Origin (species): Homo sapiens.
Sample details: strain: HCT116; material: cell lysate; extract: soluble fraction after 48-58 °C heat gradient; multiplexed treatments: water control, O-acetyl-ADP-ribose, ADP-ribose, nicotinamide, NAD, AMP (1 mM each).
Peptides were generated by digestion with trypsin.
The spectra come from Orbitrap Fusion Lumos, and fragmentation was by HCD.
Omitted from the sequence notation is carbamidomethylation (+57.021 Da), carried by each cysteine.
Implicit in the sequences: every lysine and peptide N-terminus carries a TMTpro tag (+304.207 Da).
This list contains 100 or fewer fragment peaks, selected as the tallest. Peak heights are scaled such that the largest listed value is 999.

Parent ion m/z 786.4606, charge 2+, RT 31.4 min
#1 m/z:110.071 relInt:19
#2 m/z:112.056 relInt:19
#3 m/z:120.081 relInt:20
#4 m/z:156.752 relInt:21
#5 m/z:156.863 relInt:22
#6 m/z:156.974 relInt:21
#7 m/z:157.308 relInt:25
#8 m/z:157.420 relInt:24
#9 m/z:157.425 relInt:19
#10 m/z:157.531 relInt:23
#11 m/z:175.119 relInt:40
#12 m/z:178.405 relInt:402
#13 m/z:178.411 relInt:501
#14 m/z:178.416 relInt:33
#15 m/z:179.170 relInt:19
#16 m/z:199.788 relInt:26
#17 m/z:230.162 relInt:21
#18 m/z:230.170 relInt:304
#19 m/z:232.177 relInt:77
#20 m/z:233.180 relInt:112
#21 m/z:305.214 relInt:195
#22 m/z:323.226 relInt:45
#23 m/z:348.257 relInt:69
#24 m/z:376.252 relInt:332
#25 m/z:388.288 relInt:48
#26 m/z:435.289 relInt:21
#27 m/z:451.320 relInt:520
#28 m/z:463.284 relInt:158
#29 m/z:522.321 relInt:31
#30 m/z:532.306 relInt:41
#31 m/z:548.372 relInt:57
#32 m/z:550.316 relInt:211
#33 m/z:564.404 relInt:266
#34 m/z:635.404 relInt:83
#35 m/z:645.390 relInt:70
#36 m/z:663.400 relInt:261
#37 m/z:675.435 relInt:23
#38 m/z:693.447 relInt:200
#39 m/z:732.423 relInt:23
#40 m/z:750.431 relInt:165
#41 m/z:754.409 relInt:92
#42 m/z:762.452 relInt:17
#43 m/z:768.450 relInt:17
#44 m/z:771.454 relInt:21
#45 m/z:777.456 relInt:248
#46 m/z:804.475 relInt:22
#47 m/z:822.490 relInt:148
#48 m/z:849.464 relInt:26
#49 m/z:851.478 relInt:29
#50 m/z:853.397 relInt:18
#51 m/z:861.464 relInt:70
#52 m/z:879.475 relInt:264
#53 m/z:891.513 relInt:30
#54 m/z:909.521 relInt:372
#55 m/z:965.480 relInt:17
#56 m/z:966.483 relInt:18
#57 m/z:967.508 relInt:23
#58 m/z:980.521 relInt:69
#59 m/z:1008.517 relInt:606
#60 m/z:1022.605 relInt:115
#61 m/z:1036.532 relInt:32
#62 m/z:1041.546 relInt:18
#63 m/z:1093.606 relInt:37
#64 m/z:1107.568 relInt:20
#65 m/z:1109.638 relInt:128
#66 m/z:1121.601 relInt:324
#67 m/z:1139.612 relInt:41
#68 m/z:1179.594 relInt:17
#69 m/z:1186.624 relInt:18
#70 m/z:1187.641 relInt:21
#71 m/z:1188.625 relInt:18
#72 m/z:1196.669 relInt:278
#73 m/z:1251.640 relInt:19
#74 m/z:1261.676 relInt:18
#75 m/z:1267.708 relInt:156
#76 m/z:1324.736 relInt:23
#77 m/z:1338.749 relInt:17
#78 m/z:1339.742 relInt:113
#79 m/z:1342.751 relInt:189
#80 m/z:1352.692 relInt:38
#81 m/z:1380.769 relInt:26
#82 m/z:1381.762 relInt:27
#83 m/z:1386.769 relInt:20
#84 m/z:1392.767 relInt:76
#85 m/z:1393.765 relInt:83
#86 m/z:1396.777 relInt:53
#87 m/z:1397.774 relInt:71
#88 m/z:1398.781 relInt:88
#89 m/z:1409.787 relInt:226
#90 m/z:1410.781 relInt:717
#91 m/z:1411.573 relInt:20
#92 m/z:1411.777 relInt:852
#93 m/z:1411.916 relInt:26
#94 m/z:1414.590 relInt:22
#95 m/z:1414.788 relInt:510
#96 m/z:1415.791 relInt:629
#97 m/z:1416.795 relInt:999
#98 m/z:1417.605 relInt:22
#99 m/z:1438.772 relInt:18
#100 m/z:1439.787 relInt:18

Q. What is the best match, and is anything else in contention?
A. ASSLSEELK, confident

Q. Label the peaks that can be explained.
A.
  305.214 tag ion
  348.257 a(1)
  376.252 b(1)
  435.289 a(2)
  451.320 y(1)
  463.284 b(2)
  522.321 a(3)
  532.306 b(3)-H2O
  550.316 b(3)
  564.404 y(2)
  635.404 a(4)
  645.390 b(4)-H2O
  663.400 b(4)
  675.435 y(3)-H2O
  693.447 y(3)
  732.423 b(5)-H2O
  750.431 b(5)
  777.456 precursor-H2O++
  804.475 y(4)-H2O
  822.490 y(4)
  851.478 a(6)
  861.464 b(6)-H2O
  879.475 b(6)
  891.513 y(5)-H2O
  909.521 y(5)
  980.521 a(7)
  1008.517 b(7)
  1022.605 y(6)
  1093.606 a(8)
  1109.638 y(7)
  1121.601 b(8)
  1196.669 y(8)

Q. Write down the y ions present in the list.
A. y1, y2, y3, y4, y5, y6, y7 and y8.

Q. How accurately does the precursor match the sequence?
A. m/z (calc) = 786.4604; error = +0.2 ppm.

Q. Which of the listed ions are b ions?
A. b1, b2, b3, b4, b5, b6, b7 and b8.